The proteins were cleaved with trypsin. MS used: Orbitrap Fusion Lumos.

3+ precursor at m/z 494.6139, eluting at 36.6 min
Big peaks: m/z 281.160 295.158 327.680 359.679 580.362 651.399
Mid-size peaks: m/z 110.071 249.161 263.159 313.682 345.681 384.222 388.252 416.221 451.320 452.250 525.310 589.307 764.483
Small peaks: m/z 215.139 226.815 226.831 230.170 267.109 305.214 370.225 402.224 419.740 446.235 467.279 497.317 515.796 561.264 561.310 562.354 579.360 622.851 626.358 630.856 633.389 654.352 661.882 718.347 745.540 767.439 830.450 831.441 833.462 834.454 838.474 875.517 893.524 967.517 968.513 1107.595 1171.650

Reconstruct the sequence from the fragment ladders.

With m/z 494.6139 and charge 3+, the precursor has a neutral mass of 1480.820 Da.

y ladder from the C-terminus, baseline water + proton = 19.018:
y1 451.320: +432.302 = K(+304.21)
y2 580.362: +129.042 = E
y3 651.399: +71.037 = A
y4 764.483: +113.084 = L/I
y5 893.524: +129.041 = E
The gap from the last y ion to the whole peptide (MH+) is 588.30, which corresponds to a gap that could be H + M(+15.99), after taking off the terminal +304.21

b series, read from the N-terminus, beginning at a proton (1.007):
b1 452.250: +451.243 = M(+15.99) with the terminal +304.21
b2 589.307: +137.057 = H
b3 718.347: +129.040 = E
b4 831.441: +113.094 = L/I
MH+ minus water minus the last b ion: 632.38 = an open gap

The peptide assignment is [+304.2071]-M[+15.9949]HELAEK[+304.2071], for which the calculated mass is 1480.820 Da. The mass differences alone cannot distinguish L from I.

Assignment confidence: confident, 99%
Explained peaks: 110.071 [immonium H]; 267.109 [internal-HE]; 295.158 [b2^2]; 305.214 [cleaved tag]; 359.679 [b3^2]; 416.221 [b4^2]; 451.320 [y1]; 452.250 [b1]; 515.796 [y6^2]; 525.310 [b2-64]; 561.310 [a2]; 562.354 [y2-18]; 580.362 [y2]; 589.307 [b2]; 633.389 [y3-18]; 651.399 [y3]; 654.352 [b3-64]; 718.347 [b3]; 764.483 [y4]; 767.439 [b4-64]; 831.441 [b4]; 838.474 [b5-64]; 875.517 [y5-18]; 893.524 [y5]; 967.517 [b6-64]; 968.513 [b6-64 isotope]